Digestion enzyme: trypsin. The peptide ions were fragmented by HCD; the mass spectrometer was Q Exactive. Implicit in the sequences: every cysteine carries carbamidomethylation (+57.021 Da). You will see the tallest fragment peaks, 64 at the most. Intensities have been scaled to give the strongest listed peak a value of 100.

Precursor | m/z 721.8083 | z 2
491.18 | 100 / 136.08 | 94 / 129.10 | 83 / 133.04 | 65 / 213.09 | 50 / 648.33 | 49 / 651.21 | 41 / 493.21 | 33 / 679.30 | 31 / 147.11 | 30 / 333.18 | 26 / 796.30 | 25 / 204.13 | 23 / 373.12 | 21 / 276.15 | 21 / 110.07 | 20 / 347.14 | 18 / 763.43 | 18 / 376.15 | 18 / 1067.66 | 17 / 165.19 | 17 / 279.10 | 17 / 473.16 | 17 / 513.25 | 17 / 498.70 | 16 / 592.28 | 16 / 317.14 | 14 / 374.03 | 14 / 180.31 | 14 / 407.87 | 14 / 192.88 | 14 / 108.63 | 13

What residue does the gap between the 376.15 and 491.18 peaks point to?
The residue mass of aspartate (D) is 115.03, which matches the gap of 115.03.

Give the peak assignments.
147.11	y1 +K
204.13	y2 +G
333.18	y3 +E
493.21	y4 +C
592.28	y5 +V
679.30	y6 +S
213.09	b2 +PD
376.15	b3 +Y
491.18	b4 +D
129.10	y1-H2O
473.16	b4-H2O
279.10	internal DY
347.14	internal CSV
133.04	imm. C(cam)
136.08	imm. Y

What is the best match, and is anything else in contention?
PDYDLCSVCEGK
Confidence: 0.90

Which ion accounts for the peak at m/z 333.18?
The peak at m/z 333.18 comes from y3, that is, the last 3 residues (EGK), charge 1+.